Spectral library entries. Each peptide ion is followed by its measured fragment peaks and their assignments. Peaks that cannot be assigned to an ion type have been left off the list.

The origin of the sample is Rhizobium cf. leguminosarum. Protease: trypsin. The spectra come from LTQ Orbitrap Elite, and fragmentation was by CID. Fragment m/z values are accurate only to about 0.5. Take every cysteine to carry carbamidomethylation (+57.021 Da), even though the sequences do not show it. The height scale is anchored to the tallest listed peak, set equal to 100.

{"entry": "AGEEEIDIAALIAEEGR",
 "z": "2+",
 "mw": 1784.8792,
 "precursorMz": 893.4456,
 "mzs": [929.33, 858.33, 561.04, 839.22, 1157.44, 1112.39, 674.18, 1225.45, 859.16, 787.29, 857.26, 928.20, 1158.46, 930.41, 999.34, 562.04, 490.02, 744.18, 1226.39, 1113.37, 629.05, 1296.47, 1042.43, 840.21, 1253.48, 1297.47, 1000.28, 1043.39, 788.20, 1554.48, 360.96, 829.22, 601.05, 1270.48],
 "intensities": [100, 78, 77, 70, 55, 53, 47, 45, 42, 38, 35, 33, 32, 31, 30, 29, 25, 25, 24, 23, 23, 23, 20, 19, 15, 15, 15, 13, 11, 10, 9, 9, 9, 8],
 "ion": ["y9", "y8", "y5", "b8-18", "y11", "b11", "y6", "b12", "y8 isotope", "y7", "b8", "b9", "y11 isotope", "y9 isotope", "b10", "y5 isotope", "y4", "b7", "b12 isotope", "b11 isotope", "b6", "b13", "y10", "b8-18 isotope", "y12-17", "b13 isotope", "b10 isotope", "y10 isotope", "y7 isotope", "b15", "y3", "y15^2+ or a8", "a6", "y12"]}
Confidence in the match: almost certain, 99%

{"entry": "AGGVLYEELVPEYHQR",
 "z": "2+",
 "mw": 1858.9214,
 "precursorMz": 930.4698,
 "mzs": [829.34, 830.34, 1031.47, 1032.50, 1170.54, 603.19, 1041.46, 1171.53, 1299.54, 1300.57, 1042.46, 1013.47, 819.28, 1462.59, 1463.69, 914.35, 732.27, 788.34, 911.38, 820.34, 561.08, 1014.46, 731.74, 440.01, 915.36, 690.17, 604.24],
 "intensities": [100, 46, 23, 14, 10, 9, 7, 7, 7, 6, 6, 6, 6, 5, 5, 4, 4, 4, 3, 3, 3, 3, 2, 2, 2, 2, 2],
 "ion": ["y6", "y6 isotope", "b10", "b10 isotope", "y9", "y4", "y8", "y9 isotope", "y10", "y10 isotope", "y8 isotope", "b10-18", "b8", "y11", "y11 isotope", "b9-18", "y5", "y12^2+", "y7-17", "b8 isotope", "b6", "b10-18 isotope", "y11^2+", "y3", "b9-18 isotope", "b7", "y4 isotope"]}
Confidence in the match: almost certain, 99%

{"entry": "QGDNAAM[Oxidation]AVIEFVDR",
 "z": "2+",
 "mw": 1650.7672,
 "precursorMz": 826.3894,
 "mzs": [817.48, 778.37, 665.27, 1166.56, 1095.54, 536.20, 758.21, 469.03, 877.44, 948.46, 857.34, 687.19, 540.09, 779.43, 970.44, 666.29, 1167.62, 1096.57, 949.59, 987.51, 878.47, 858.23, 389.04, 971.39, 874.38, 398.02, 1116.54, 289.98],
 "intensities": [100, 51, 38, 30, 26, 26, 26, 25, 24, 24, 24, 21, 17, 13, 11, 10, 10, 10, 10, 8, 8, 8, 7, 7, 6, 5, 5, 5],
 "ion": ["prec-18^2+", "y6", "y5", "y10", "y9", "y4", "b8-17", "b5-17", "y7", "y8", "b9-17", "b7-17", "b6-17", "y6 isotope", "b10-17", "y5 isotope", "y10 isotope", "y9 isotope", "y8 isotope", "b10", "y7 isotope", "b9-17 isotope", "y3", "b10-17 isotope", "b9", "b4-17", "b11", "y2"]}
Confidence in the match: almost certain, 99%

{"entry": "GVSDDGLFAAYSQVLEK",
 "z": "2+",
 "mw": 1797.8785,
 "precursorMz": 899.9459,
 "mzs": [937.38, 1155.54, 1008.45, 703.35, 862.37, 834.28, 933.36, 844.22, 488.18, 644.11],
 "intensities": [100, 95, 90, 57, 42, 34, 34, 32, 30, 25],
 "ion": ["y8", "y10", "y9", "y6", "b9", "a9", "b10", "b9-18", "y4", "b7"]}
Confidence in the match: almost certain, 99%